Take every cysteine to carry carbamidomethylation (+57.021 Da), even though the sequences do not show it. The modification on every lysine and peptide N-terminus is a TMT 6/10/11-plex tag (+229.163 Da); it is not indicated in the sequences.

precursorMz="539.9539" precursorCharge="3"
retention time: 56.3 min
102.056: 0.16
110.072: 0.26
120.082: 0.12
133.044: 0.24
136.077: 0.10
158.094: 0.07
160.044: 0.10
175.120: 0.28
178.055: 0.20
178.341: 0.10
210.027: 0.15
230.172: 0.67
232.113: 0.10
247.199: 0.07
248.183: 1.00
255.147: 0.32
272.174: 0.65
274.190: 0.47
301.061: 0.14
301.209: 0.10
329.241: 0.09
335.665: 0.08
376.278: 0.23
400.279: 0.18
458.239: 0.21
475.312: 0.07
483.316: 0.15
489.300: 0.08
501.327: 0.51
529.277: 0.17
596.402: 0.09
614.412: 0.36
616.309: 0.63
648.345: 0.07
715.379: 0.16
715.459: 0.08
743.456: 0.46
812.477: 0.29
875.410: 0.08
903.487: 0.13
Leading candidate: AVTLECVSAGEPR, very strong
Calculated monoisotopic mass: 1616.8395 Da | Precursor mass error: +0.2 ppm | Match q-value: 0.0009 | Protein: Basement membrane-specific heparan sulfate proteoglycan core protein (HSPG2, P98160) | Protein's organism: Homo sapiens | Neutral mass: 1616.840 Da | Order not shown by the fragments: G10-E11
Marked peaks: 102.056 immonium E, 133.044 immonium C(cam), 158.094 y1-NH3, 175.120 y1, 230.172 intact tag, 255.147 y2-NH3, 272.174 y2, 301.209 b1, 400.279 b2, 458.239 y4, 483.316 b3-H2O, 501.327 b3, 529.277 y5, 596.402 b4-H2O, 614.412 b4, 616.309 y6, 715.379 y7, 715.459 a5, 743.456 b5, 875.410 y8, 903.487 b6

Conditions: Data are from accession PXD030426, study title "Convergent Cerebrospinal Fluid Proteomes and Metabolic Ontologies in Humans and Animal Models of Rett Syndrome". Species listed for the study: Homo sapiens and Rattus norvegicus. Cleavage enzyme: trypsin. Acquisition details: instrument Orbitrap Fusion Lumos, fragmentation HCD.